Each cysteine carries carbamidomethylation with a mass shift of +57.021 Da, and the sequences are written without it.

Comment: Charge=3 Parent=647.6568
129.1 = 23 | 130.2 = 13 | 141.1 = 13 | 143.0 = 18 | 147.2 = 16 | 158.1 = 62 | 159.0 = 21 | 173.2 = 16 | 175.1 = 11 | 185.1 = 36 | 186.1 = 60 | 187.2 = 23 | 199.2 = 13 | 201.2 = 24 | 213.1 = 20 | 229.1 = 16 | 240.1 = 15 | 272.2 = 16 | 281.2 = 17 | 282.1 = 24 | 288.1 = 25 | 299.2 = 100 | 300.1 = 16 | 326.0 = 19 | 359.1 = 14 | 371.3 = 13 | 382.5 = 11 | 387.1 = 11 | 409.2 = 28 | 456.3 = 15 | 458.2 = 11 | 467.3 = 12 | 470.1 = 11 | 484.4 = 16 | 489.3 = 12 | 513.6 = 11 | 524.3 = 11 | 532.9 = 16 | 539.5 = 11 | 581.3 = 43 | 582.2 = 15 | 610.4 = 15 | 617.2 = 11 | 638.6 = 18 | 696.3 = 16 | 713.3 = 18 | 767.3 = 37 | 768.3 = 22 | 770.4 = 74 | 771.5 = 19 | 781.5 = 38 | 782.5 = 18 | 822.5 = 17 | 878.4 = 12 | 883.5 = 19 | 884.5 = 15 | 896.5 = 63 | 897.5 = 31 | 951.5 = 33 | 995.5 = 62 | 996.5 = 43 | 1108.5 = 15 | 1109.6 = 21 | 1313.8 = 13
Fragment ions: 147.2 [y1], 371.3 [y3], 186.1 [y3 2+], 484.4 [y4], 713.3 [y7], 770.4 [y8], 883.5 [y9], 1313.8 [y13], 143.0 [b2], 129.1 [y1-H2O], 467.3 [y4-NH3], 581.3 [y5-H2O], 696.3 [y7-NH3], 610.4 [b7-H2O], 456.3 [b10-H2O 2+], 582.2 [y5-H2O iso1], 771.5 [y8 iso1]
Interpretation: AATGEVVTAEELGGGDLHSK
Chance of being right: 90%
Modified residues: none
Error: -0.1 ppm
Bonds covered: 8 of 19
Protein: Carboxyl transferase domain protein (MSMEG_4717, A0R1D9)
Taxon: Mycolicibacterium smegmatis
Measured neutral mass: 1939.949 Da
Stretches of unproven order: T3-V7, T8-E11, G14-D16, H18-S19

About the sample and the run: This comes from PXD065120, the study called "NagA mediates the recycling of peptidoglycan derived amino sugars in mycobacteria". Sample species: Mycolicibacterium smegmatis. Experimental condition: material: whole cells; medium: Middlebrook 7H9; time: mid-exponential phase (OD600 0.8); genotype: nagA deletion mutant. Protease: trypsin. The instrument was Orbitrap Fusion. Fragment tolerance: 0.5 m/z.